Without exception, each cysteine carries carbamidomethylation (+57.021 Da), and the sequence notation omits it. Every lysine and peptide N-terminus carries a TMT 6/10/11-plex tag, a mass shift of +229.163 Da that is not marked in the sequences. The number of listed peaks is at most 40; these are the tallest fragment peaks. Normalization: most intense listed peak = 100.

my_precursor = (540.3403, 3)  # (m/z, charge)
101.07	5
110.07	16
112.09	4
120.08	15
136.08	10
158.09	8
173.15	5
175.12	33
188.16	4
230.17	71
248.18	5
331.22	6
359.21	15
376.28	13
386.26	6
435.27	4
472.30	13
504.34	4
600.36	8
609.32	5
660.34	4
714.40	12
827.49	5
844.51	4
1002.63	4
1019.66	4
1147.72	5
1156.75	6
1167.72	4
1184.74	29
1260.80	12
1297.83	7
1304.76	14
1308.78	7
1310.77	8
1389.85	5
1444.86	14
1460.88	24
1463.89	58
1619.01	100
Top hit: EIQNLKLFR
Certainty: 0.99
PTMs: only the fixed ones; Monoisotopic mass: 1617.9972 Da; Bonds covered: 8 of 8; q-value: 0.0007; Measured neutral mass: 1617.999 Da
Ions assigned:
101.07	5 Imm-Q
110.07	16 ?
112.09	4 Imm-R-17
120.08	15 Imm-F
136.08	10 ?
158.09	8 y1-17
173.15	5 ?
175.12	33 y1
188.16	4 ?
230.17	71 whole tag
248.18	5 ?
331.22	6 a1
359.21	15 b1
376.28	13 ?
386.26	6 ?
435.27	4 y3
472.30	13 b2
504.34	4 ?
600.36	8 b3
609.32	5 ?
660.34	4 ?
714.40	12 b4
827.49	5 b5
844.51	4 ?
1002.63	4 y6-17
1019.66	4 y6
1147.72	5 y7
1156.75	6 a6
1167.72	4 b6-17
1184.74	29 b6
1260.80	12 y8
1297.83	7 b7
1304.76	14 ?
1308.78	7 ?
1310.77	8 ?
1389.85	5 ?
1444.86	14 ?
1460.88	24 ?
1463.89	58 ?
1619.01	100 prec

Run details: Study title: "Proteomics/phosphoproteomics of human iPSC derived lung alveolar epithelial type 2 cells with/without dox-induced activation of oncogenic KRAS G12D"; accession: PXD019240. Organism: Homo sapiens. The sample: strain: iPSC line with NKX2-1 GFP and SFTPC tdTomato reporters; material: iPSC-derived alveolar epithelial type 2 cells; genotype: doxycycline-inducible KRAS G12D in AAVS1; extract: whole proteome; tmt mix: doxycycline vs vehicle. enzyme=trypsin. These spectra were measured on Q Exactive HF-X. Fragment peaks have been charge-reduced to 1+ wherever their charge could be determined.